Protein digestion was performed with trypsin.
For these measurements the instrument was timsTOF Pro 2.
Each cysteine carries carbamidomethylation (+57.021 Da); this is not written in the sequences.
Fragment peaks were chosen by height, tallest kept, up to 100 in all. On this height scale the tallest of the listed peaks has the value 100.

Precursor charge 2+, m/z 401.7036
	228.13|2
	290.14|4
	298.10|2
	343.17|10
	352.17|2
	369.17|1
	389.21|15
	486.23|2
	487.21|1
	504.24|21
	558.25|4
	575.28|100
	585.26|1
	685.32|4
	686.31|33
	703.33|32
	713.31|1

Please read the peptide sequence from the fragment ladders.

Precursor m/z 401.7036, charge 2+, neutral mass 801.393 Da.

Take water plus a proton (19.018) as the start and read the y series from the C-terminus:
y2 290.14: +271.12 = maybe D + R; order not shown
y3 389.21: +99.07 = V
y4 504.24: +115.03 = D
y5 575.28: +71.04 = A
y6 703.33: +128.05 = Q
Between the last y ion and the whole peptide (MH+): 99.07 = V

The steps fix VQADV{271.12}, where a mass stands for residues that they leave open.

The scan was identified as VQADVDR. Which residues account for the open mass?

271.12 Da is DR, whose residues add up to 271.128.
Its calculated mass is 801.398 Da, and the precursor gives 801.393.

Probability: 0.99
Annotation: 228.13 [b2], 290.14 [y2], 343.17 [y6-H2O++], 352.17 [y6++], 389.21 [y3], 486.23 [y4-H2O], 487.21 [y4-NH3], 504.24 [y4], 558.25 [y5-NH3], 575.28 [y5], 685.32 [y6-H2O], 686.31 [y6-NH3], 703.33 [y6]